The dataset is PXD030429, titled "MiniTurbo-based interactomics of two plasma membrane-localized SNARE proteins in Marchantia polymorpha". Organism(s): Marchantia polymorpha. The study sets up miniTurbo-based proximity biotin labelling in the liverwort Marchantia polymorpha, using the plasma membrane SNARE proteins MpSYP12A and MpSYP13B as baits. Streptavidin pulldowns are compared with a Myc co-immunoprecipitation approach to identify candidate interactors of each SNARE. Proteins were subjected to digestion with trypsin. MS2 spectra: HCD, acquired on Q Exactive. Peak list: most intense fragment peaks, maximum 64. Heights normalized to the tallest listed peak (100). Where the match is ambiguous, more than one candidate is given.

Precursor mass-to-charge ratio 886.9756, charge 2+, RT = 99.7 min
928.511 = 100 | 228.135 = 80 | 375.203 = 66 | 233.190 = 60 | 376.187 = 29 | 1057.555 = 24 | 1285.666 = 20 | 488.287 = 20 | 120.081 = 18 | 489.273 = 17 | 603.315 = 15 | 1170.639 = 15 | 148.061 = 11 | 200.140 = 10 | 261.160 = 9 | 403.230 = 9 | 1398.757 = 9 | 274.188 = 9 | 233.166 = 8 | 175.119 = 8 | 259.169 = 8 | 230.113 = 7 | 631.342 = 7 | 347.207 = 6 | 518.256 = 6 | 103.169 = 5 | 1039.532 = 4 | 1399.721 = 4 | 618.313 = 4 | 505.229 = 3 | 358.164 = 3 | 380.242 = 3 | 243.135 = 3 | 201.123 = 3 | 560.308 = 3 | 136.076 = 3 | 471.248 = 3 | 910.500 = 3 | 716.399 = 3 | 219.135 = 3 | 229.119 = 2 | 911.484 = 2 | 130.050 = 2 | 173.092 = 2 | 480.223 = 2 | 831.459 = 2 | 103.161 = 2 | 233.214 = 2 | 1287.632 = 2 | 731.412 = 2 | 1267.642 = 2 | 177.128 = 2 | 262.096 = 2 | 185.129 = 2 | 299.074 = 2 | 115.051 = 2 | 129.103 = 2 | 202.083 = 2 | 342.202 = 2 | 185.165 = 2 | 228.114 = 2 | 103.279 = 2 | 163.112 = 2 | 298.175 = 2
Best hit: [+43.0058]-AIFLDLEPTVIDEVR
Chance of being right: 90%
Next best: none
Mass error: +0.6 ppm
Explained intensity: 77%
Backbone bonds with an ion: 13 of 14
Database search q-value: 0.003
Order taken from the database: T9-V10
Interpreted peaks: 115.051 = b1, 120.081 = imm F, 175.119 = y1, 200.140 = a2, 201.123 = internal TV, 228.135 = b2, 229.119 = internal LD, 233.166 = internal IF-CO, 243.135 = internal LE, 261.160 = internal IF, 274.188 = y2, 298.175 = internal PTV, 342.202 = internal LDL, 347.207 = a3, 358.164 = internal DLE, 375.203 = b3, 376.187 = internal FLD, 403.230 = y3, 471.248 = internal LDLE, 488.287 = b4, 489.273 = internal IFLD, 518.256 = y4, 603.315 = b5, 631.342 = y5, 716.399 = b6, 831.459 = y7, 910.500 = y8-H2O, 911.484 = y8-NH3, 928.511 = y8, 1057.555 = y9, 1170.639 = y10, 1285.666 = y11, 1398.757 = y12